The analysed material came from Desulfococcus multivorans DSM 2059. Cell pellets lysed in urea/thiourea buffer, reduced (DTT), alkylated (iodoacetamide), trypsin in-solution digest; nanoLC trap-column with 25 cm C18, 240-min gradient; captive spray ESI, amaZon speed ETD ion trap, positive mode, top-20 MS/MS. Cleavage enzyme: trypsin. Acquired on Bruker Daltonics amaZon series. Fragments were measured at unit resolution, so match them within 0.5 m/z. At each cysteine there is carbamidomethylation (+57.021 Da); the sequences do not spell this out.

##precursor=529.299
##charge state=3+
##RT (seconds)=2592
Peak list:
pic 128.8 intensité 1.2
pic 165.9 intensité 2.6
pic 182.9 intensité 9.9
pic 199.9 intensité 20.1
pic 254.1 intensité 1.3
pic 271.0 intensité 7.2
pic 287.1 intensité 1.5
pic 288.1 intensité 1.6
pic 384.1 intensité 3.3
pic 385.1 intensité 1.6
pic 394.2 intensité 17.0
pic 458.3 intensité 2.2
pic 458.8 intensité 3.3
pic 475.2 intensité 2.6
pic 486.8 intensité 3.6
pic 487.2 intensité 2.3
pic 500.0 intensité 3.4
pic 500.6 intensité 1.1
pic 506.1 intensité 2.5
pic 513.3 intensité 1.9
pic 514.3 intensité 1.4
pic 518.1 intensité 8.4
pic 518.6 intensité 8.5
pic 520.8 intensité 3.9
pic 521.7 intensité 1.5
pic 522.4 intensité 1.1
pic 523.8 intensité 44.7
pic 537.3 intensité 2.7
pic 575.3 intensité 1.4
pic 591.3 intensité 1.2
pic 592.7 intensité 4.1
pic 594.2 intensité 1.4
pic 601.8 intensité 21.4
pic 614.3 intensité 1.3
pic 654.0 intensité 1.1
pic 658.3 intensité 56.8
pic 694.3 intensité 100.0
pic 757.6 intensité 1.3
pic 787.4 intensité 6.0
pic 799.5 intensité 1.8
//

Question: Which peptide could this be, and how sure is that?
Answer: AQALETGKPESVVEK
Conf.: confident, 99%
Also possible: none in contention

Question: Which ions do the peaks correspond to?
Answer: 694.3 [y13^2+]; 658.3 [y12^2+]; 601.8 [y11^2+]; 199.9 [b2]; 394.2 [y7^2+]; 182.9 [b2-NH3]; 271.0 [b3]; 787.4 [y7]; 592.7 [y11-H2O^2+]; 486.8 [y9^2+]; 384.1 [b4]; 537.3 [y10^2+]; 458.3 [y8^2+]

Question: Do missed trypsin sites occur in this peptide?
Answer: Missed sites: 0.

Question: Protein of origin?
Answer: Elongation factor Ts (tsf, S7TX90), residues 129 to 143.